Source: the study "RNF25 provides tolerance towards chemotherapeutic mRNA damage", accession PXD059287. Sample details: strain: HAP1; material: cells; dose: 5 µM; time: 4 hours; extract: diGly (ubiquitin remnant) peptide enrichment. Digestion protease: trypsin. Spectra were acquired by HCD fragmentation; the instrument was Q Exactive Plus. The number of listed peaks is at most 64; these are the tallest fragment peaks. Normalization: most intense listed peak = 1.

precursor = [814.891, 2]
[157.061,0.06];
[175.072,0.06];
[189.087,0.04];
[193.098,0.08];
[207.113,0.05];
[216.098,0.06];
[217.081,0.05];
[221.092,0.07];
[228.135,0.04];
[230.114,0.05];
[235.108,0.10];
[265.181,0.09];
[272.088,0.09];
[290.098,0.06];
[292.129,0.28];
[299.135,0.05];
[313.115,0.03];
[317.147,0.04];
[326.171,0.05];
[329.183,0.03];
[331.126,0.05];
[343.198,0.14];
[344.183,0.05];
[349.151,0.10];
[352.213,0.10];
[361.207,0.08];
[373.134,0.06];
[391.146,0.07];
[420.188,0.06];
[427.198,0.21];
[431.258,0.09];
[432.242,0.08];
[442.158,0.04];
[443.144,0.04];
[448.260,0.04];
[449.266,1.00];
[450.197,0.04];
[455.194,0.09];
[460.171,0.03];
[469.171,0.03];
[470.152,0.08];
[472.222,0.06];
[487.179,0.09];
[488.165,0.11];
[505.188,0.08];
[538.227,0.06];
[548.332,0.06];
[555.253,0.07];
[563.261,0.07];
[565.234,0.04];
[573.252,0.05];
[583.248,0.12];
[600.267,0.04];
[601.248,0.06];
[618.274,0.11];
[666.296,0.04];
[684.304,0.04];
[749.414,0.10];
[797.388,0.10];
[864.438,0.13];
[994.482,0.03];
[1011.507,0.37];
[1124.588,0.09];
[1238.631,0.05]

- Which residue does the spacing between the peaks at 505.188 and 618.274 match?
  Gap of 113.086 observed, consistent with residue mass 113.084 for leucine or isoleucine (L/I).

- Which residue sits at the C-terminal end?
  The residue is lysine (K).

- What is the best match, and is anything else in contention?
  1) SSDTNIFDSNVPSNK[Label:2H(4)], probability 99%

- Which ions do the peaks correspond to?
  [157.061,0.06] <b2-H2O>;
[175.072,0.06] <b2>;
[189.087,0.04] <int. DT-CO>;
[193.098,0.08] <n/a>;
[207.113,0.05] <n/a>;
[216.098,0.06] <int. TN>;
[217.081,0.05] <int. DT>;
[221.092,0.07] <n/a>;
[228.135,0.04] <int. NI>;
[230.114,0.05] <n/a>;
[235.108,0.10] <n/a>;
[265.181,0.09] <y2>;
[272.088,0.09] <b3-H2O>;
[290.098,0.06] <b3>;
[292.129,0.28] <n/a>;
[299.135,0.05] <int. PSN>;
[313.115,0.03] <int. DTN-H2O>;
[317.147,0.04] <n/a>;
[326.171,0.05] <n/a>;
[329.183,0.03] <int. TNI>;
[331.126,0.05] <int. DTN>;
[343.198,0.14] <n/a>;
[344.183,0.05] <n/a>;
[349.151,0.10] <n/a>;
[352.213,0.10] <y3>;
[361.207,0.08] <n/a>;
[373.134,0.06] <b4-H2O>;
[391.146,0.07] <b4>;
[420.188,0.06] <n/a>;
[427.198,0.21] <n/a>;
[431.258,0.09] <y4-H2O>;
[432.242,0.08] <y4-NH3>;
[442.158,0.04] <n/a>;
[443.144,0.04] <n/a>;
[448.260,0.04] <n/a>;
[449.266,1.00] <y4>;
[450.197,0.04] <n/a>;
[455.194,0.09] <n/a>;
[460.171,0.03] <n/a>;
[469.171,0.03] <n/a>;
[470.152,0.08] <n/a>;
[472.222,0.06] <n/a>;
[487.179,0.09] <b5-H2O>;
[488.165,0.11] <b5-NH3>;
[505.188,0.08] <b5>;
[538.227,0.06] <n/a>;
[548.332,0.06] <y5>;
[555.253,0.07] <n/a>;
[563.261,0.07] <n/a>;
[565.234,0.04] <n/a>;
[573.252,0.05] <n/a>;
[583.248,0.12] <n/a>;
[600.267,0.04] <b6-H2O>;
[601.248,0.06] <b6-NH3>;
[618.274,0.11] <b6>;
[666.296,0.04] <n/a>;
[684.304,0.04] <n/a>;
[749.414,0.10] <y7>;
[797.388,0.10] <n/a>;
[864.438,0.13] <y8>;
[994.482,0.03] <y9-NH3>;
[1011.507,0.37] <y9>;
[1124.588,0.09] <y10>;
[1238.631,0.05] <y11>

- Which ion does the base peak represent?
  m/z 449.266: y4, the last 4 residues (PSNK), charge 1+.